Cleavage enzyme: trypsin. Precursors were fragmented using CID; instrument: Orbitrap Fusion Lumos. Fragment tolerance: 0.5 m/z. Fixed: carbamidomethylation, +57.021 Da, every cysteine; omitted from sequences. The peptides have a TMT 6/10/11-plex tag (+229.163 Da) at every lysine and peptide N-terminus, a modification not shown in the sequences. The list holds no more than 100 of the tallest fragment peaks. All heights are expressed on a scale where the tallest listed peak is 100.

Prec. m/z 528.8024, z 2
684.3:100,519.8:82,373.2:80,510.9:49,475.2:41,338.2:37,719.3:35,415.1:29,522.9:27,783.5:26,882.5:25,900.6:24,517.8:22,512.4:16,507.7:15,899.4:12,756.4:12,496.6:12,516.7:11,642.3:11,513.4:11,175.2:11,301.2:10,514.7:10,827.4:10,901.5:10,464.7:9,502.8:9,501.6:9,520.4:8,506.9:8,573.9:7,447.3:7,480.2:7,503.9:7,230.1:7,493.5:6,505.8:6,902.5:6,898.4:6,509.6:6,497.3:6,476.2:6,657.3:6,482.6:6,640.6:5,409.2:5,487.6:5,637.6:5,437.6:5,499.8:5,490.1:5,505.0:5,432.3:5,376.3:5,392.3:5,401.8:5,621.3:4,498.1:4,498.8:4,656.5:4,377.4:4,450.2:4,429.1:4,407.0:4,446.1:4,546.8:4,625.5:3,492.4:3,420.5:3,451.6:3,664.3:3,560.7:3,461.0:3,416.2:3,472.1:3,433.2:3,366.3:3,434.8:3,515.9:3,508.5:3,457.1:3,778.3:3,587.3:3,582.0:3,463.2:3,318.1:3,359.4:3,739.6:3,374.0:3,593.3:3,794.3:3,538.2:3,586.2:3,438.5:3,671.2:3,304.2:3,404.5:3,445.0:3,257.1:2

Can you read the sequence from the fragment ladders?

In neutral form, the 2+ precursor at m/z 528.8024 has a mass of 1055.590 Da.

y ions read from the C-terminal end; the starting point is water plus a proton (19.018):
y1 175.2: +156.2 = R
y3 373.2: +198.0 = a gap consistent with P + T, or V + V
y ion 642.3: +269.1 = a gap consistent with L/I + R
y ion 756.4: +114.1 = N
Beyond the last y ion, up to the whole peptide (MH+): 300.2 = A with the terminal +229.16

b ladder from the N-terminus, baseline proton = 1.007:
b1 301.2: +300.2 = A with the terminal +229.16
b2 415.1: +113.9 = N
b3 512.4: +97.3 = P
b5 684.3: +171.9 = a gap consistent with A + T, or D + G
b6 783.5: +99.2 = V
b7 882.5: +99.0 = V
Between the last b ion and the whole peptide (MH+ - H2O): 156.1 = R

Together the steps give ANP<171.9>VVR, with each open stretch written as its mass.

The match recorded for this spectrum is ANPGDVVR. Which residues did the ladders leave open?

GD accounts for the 171.9 gap (calc. 172.048).
Calculated mass 1055.593 Da; observed 1055.590 Da.

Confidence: 0.95
Explained peaks: 175.2 -> y(1), 257.1 -> y(2)-17, 301.2 -> b(1), 373.2 -> y(3), 415.1 -> b(2), 416.2 -> b(2) M+1, 512.4 -> b(3), 519.8 -> prec-18^2, 642.3 -> y(6), 684.3 -> b(5), 756.4 -> y(7), 783.5 -> b(6), 882.5 -> b(7)